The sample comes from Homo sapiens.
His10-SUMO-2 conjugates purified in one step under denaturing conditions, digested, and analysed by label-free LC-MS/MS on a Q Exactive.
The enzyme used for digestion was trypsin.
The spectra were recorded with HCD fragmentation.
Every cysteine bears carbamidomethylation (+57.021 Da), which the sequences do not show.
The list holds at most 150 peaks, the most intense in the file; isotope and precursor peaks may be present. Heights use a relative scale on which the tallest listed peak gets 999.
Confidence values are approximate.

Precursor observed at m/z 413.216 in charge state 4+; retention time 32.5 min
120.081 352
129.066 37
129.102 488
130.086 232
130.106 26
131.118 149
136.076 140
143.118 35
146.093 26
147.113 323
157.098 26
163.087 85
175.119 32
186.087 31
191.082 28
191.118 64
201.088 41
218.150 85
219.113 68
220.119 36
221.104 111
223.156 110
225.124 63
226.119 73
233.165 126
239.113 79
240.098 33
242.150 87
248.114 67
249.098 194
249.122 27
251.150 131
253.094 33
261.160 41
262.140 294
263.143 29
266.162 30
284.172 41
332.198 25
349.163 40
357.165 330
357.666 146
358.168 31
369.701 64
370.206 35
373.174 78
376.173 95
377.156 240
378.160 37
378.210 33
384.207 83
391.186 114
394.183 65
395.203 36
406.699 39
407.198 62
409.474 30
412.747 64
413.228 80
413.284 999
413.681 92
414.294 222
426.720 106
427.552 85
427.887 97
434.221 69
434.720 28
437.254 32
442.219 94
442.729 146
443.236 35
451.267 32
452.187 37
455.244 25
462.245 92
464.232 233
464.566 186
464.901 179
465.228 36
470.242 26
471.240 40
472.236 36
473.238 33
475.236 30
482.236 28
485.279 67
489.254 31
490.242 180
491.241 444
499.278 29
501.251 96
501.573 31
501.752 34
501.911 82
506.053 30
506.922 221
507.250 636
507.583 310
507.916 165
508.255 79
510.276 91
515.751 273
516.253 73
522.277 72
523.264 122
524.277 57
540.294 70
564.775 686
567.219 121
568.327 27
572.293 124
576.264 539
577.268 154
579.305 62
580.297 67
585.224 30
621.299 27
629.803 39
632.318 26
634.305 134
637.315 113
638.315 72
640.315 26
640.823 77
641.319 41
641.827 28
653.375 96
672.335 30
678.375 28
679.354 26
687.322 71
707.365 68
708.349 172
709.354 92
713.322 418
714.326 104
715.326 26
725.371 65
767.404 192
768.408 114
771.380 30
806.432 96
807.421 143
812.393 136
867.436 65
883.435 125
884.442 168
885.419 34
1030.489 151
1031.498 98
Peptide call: LQQHIFAVHGQEDK 99%
Chemical formula: C73H112N22O22; Monoisotopic mass: 1648.8322 Da; Matched intensity: 34%; Bond coverage: 11 of 13; Source protein: Zinc finger protein 423 (ZNF423, Q2M1K9); Location: 1244-1257; Taxon: Homo sapiens; Precursor neutral mass: 1648.835 Da; Residues whose order the peaks leave open: L1-Q2, G10-Q11
Peak assignments: 120.081 (Imm-F), 129.102 (y_1-H2O), 130.086 (y_1-NH3), 130.106 (y_1-H2O isotope), 147.113 (y_1), 225.124 (b_2-NH3), 242.150 (b_2), 262.140 (y_2), 263.143 (y_2 isotope), 332.198 (IFA internal), 357.165 (y_6^2+), 357.666 (y_6^2+ isotope), 358.168 (y_6^2+ 2nd isotope), 373.174 (y_3-H2O), 391.186 (y_3), 394.183 (QQH internal), 406.699 (y_7^2+), 427.552 (y_11^3+), 427.887 (y_11^3+ isotope), 442.219 (y_8^2+), 452.187 (HGQE internal), 455.244 (FAVH internal), 470.242 (y_12^3+), 489.254 (b_4-H2O), 490.242 (b_4-NH3), 515.751 (y_9^2+), 516.253 (y_9^2+ isotope), 572.293 (y_10^2+), 576.264 (y_5), 577.268 (y_5 isotope), 640.823 (y_11^2+), 641.319 (y_11^2+ isotope), 713.322 (y_6), 714.326 (y_6 isotope), 715.326 (y_6 2nd isotope), 812.393 (y_7), 883.435 (y_8), 1030.489 (y_9), 1031.498 (y_9 isotope)